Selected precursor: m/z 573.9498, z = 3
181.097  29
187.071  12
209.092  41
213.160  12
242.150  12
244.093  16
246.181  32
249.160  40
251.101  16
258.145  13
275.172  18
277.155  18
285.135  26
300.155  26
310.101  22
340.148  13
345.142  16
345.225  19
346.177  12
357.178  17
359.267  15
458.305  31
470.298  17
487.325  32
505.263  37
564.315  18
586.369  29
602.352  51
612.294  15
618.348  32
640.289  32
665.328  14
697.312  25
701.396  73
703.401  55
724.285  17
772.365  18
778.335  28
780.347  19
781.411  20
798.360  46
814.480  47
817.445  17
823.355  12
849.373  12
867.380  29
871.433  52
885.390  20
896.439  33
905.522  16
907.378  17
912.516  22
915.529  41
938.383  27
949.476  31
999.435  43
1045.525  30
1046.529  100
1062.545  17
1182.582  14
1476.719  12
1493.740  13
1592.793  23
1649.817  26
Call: EPFFHGTSNTDQLVK
Estimated confidence: confident, 99%
PTMs: none
Elemental formula: C77H114N20O25
Error: +0.7 ppm
Bonds covered: 8 of 14
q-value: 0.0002
Species: Saccharomyces cerevisiae
Measured neutral mass: 1718.828 Da
Labelled peaks:
181.097  29 unassigned
187.071  12 unassigned
209.092  41 b(2)-H2O
213.160  12 unassigned
242.150  12 unassigned
244.093  16 unassigned
246.181  32 y(2)
249.160  40 unassigned
251.101  16 unassigned
258.145  13 unassigned
275.172  18 unassigned
277.155  18 unassigned
285.135  26 unassigned
300.155  26 unassigned
310.101  22 unassigned
340.148  13 unassigned
345.142  16 internal TDQ
345.225  19 unassigned
346.177  12 a(3)
357.178  17 internal DQL
359.267  15 y(3)
458.305  31 unassigned
470.298  17 y(4)-NH3
487.325  32 y(4)
505.263  37 unassigned
564.315  18 unassigned
586.369  29 unassigned
602.352  51 y(5)
612.294  15 unassigned
618.348  32 unassigned
640.289  32 b(5)-H2O
665.328  14 y(12)-NH3²⁺
697.312  25 b(6)-H2O
701.396  73 unassigned
703.401  55 y(6)
724.285  17 unassigned
772.365  18 unassigned
778.335  28 unassigned
780.347  19 unassigned
781.411  20 unassigned
798.360  46 b(7)-H2O
814.480  47 unassigned
817.445  17 y(7)
823.355  12 unassigned
849.373  12 unassigned
867.380  29 unassigned
871.433  52 unassigned
885.390  20 b(8)-H2O
896.439  33 unassigned
905.522  16 unassigned
907.378  17 unassigned
912.516  22 unassigned
915.529  41 unassigned
938.383  27 unassigned
949.476  31 unassigned
999.435  43 b(9)-H2O
1045.525  30 y(10)-NH3
1046.529  100 unassigned
1062.545  17 y(10)
1182.582  14 y(11)-NH3
1476.719  12 y(13)-NH3
1493.740  13 y(13)
1592.793  23 unassigned
1649.817  26 unassigned

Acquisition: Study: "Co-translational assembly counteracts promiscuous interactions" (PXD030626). Derived from Saccharomyces cerevisiae. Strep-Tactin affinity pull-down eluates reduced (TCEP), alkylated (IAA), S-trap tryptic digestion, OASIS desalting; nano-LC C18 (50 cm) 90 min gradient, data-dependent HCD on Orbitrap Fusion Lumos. Experimental condition: material: affinity pull-down eluate. Peptides were produced with trypsin as the protease. The experiment used Orbitrap Fusion Lumos as its mass spectrometer. Where isotope peaks gave a fragment's charge, it was converted to its singly charged m/z.